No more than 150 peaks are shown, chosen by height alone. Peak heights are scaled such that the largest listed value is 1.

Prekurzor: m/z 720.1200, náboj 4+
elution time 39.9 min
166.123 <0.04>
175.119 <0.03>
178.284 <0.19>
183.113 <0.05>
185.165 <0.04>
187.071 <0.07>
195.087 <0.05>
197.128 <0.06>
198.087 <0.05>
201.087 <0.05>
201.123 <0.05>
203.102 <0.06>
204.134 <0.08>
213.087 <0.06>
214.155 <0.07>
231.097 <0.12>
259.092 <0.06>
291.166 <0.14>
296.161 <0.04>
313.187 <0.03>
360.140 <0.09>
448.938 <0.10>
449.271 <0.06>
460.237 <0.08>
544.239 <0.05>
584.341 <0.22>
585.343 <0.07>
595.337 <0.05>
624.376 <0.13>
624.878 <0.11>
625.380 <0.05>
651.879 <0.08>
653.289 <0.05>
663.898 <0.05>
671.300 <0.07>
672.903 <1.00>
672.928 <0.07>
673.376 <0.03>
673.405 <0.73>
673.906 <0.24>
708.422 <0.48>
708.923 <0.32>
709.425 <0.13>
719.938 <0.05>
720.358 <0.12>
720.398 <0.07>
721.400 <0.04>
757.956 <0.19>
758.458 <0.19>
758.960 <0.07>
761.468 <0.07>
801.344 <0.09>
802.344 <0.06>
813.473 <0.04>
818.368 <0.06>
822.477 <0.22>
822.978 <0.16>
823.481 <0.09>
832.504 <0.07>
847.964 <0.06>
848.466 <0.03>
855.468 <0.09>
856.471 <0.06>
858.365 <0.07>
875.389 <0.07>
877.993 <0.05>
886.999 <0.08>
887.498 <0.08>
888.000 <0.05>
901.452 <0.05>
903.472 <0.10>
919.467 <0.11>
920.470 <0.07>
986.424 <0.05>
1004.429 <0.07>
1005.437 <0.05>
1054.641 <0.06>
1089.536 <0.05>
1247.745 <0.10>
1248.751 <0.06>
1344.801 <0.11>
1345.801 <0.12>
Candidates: {"QLAEDNFGETEEVAPPTLRPVPPVSGK": "almost certain, 99%"}
PTMs: none
Calculated mass: 2876.4556 Da
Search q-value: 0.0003
Protein's organism: Escherichia coli
Measured neutral mass: 2876.451 Da
Fragment assignments:
| m/z | ion |
|---|---|
| 187.07 | int(GE) |
| 197.13 | int(PV) |
| 201.09 | int(AE) |
| 203.10 | int(ET-CO) |
| 204.13 | y_2 |
| 213.09 | int(ET-H2O) |
| 214.16 | a_2 |
| 231.10 | int(ET) |
| 259.09 | int(EE) |
| 291.17 | y_3 |
| 296.16 | b_3-NH3 |
| 313.19 | b_3 |
| 360.14 | int(ETE) |
| 448.94 | y_13+++ |
| 449.27 | y_13+++ 13C |
| 584.34 | y_6 |
| 585.34 | y_6 13C |
| 624.38 | y_12++ |
| 624.88 | y_12++ 13C |
| 625.38 | y_12++ 13C2 |
| 653.29 | b_6-H2O |
| 663.90 | y_13-H2O++ |
| 671.30 | b_6 |
| 672.90 | y_13++ |
| 673.41 | y_13++ 13C |
| 673.91 | y_13++ 13C2 |
| 708.42 | y_14++ |
| 708.92 | y_14++ 13C |
| 709.43 | y_14++ 13C2 |
| 757.96 | y_15++ |
| 758.46 | y_15++ 13C |
| 758.96 | y_15++ 13C2 |
| 801.34 | b_7-NH3 |
| 802.34 | b_7-NH3 13C |
| 813.47 | y_16-H2O++ |
| 818.37 | b_7 |
| 822.48 | y_16++ |
| 822.98 | y_16++ 13C |
| 823.48 | y_16++ 13C2 |
| 858.37 | b_8-NH3 |
| 875.39 | b_8 |
| 877.99 | y_17-H2O++ |
| 887.00 | y_17++ |
| 887.50 | y_17++ 13C |
| 888.00 | y_17++ 13C2 |
| 986.42 | b_9-H2O |
| 1004.43 | b_9 |
| 1005.44 | b_9 13C |
| 1247.75 | y_12 |
| 1248.75 | y_12 13C |
| 1344.80 | y_13 |
| 1345.80 | y_13 13C |

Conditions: Species sampled: Escherichia coli. Conditions of this sample: run type: fraction series; strain: K12; material: affinity pull-down eluate from cell lysate; genotype: SPA-tagged nusG; treatment: anti-FLAG pull-down, bait NusG; extract: sulfo-SDA crosslinked tryptic peptides, peptide size exclusion fraction; fraction: SEC fraction 07. The protein sample was treated with trypsin for digestion. MS/MS acquired on Orbitrap Fusion Lumos.